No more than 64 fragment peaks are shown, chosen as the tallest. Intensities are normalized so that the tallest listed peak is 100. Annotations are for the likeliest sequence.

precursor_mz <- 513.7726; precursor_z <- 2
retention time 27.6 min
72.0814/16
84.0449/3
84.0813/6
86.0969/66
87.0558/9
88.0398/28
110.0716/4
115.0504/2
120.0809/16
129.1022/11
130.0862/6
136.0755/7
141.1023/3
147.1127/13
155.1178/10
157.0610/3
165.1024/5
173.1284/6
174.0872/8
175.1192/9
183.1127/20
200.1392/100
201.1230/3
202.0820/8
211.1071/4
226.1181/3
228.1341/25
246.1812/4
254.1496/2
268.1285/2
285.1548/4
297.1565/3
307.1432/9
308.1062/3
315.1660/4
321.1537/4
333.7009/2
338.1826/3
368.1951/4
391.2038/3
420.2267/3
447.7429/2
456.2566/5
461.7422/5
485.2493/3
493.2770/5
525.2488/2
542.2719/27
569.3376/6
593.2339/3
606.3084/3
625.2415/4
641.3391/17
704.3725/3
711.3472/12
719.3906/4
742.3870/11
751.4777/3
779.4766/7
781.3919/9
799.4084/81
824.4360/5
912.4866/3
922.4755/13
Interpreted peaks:
175.1192 y1
338.1826 y2
485.2493 y3
542.2719 y4
641.3391 y5
742.3870 y6
799.4084 y7
912.4866 y8
228.1341 b2
285.1548 b3
321.1537 y2-17
525.2488 y4-17
781.3919 y7-18
391.2038 y7-18^2
447.7429 y8-18^2
211.1071 b2-17
268.1285 b3-17
368.1951 b4-18
87.0558 a1
200.1392 a2
173.1284 int. TV-28
183.1127 int. TV-18
201.1230 int. TV
315.1660 int. GTVG
72.0814 imm(V)
86.0969 imm(L/I)
120.0809 imm(F)
136.0755 imm(Y)
Putative IDs:
- NLGTVGFYR: 99%
Modified residues: none
Formula: C47H71N13O13
Share of listed intensity explained: 68%
From protein: Puromycin-sensitive aminopeptidase (NPEPPS, P55786)
Position in protein: 582-590
Organism: Homo sapiens
Measured neutral mass: 1025.531 Da
Order not fixed by the main ion series: none

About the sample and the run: Species sampled: Homo sapiens. Experimental condition: run type: fraction series; strain: MHCC97H; material: cells; health: hepatocellular carcinoma; method: Q Exactive, data-dependent LC-MS/MS; fraction: fraction 9. MS2 fragmentation method: HCD.